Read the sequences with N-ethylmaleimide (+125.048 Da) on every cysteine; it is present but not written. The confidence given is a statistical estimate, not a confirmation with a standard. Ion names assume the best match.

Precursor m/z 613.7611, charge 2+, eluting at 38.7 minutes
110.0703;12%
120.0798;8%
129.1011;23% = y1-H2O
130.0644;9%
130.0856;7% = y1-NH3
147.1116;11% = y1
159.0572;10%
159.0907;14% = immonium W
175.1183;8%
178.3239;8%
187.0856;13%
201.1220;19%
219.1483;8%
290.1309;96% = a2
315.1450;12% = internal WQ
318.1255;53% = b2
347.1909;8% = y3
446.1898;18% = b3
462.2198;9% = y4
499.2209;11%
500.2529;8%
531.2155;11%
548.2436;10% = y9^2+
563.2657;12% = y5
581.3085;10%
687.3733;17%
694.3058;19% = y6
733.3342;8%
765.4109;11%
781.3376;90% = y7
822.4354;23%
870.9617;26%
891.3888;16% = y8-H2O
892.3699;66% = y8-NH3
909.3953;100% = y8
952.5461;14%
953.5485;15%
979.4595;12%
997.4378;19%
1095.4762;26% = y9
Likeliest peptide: MWQSMTDAEK
Confidence in the match: 99%
Close rivals: none close
PTMs: none
Elemental formula: C51H79N13O18S2
Calculated mass: 1225.5107 Da
Error: -2.5 ppm
Cleavages seen: 8 of 9
Precursor neutral mass: 1225.508 Da
Order not fixed by the main ion series: A8-E9

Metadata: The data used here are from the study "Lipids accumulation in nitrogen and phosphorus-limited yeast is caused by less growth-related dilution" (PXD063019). The study covers Yarrowia lipolytica and Rhodotorula toruloides. Experimental condition: strain: IFO0880; material: cells; method: label-free data-dependent acquisition, Orbitrap Fusion Lumos. Digestion protease: trypsin. Peptides were fragmented with HCD.